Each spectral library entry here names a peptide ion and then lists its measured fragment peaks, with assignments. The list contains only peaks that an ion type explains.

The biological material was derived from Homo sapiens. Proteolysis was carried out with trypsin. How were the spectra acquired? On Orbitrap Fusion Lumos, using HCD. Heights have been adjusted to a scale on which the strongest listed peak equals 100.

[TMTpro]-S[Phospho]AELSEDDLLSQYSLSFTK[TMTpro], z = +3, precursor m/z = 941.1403
120.08, Intensität 11.3 (imm(F))
136.08, Intensität 17.8 (imm(Y))
201.12, Intensität 12.8 (internal LS)
216.10, Intensität 24.6 (internal SQ)
217.08, Intensität 11.6 (internal SE)
447.13, Intensität 23.0 (internal SEDD)
451.32, Intensität 70.6 (y1)
552.37, Intensität 93.1 (y2)
574.31, Intensität 13.2 (b3-H3PO4)
672.29, Intensität 31.3 (b3)
687.40, Intensität 20.9 (b4-H3PO4)
699.43, Intensität 58.6 (y3)
768.46, Intensität 12.3 (y4-H2O)
785.37, Intensität 58.5 (b4)
786.47, Intensität 100.0 (y4)
854.40, Intensität 15.2 (b5-H2O)
899.55, Intensität 30.1 (y5)
968.57, Intensität 11.4 (y6-H2O)
986.58, Intensität 53.0 (y6)
1018.50, Intensität 12.9 (b7-H3PO4)
1133.52, Intensität 40.2 (b8-H3PO4)
1149.64, Intensität 28.0 (y7)
1231.50, Intensität 85.9 (b8)
1246.61, Intensität 42.2 (b9-H3PO4)
1344.59, Intensität 43.0 (b9)
1359.69, Intensität 29.7 (b10-H3PO4)
1364.74, Intensität 15.0 (y9)
1457.67, Intensität 21.8 (b10)
1526.69, Intensität 13.0 (b11-H2O)
Chance of being right: 0.99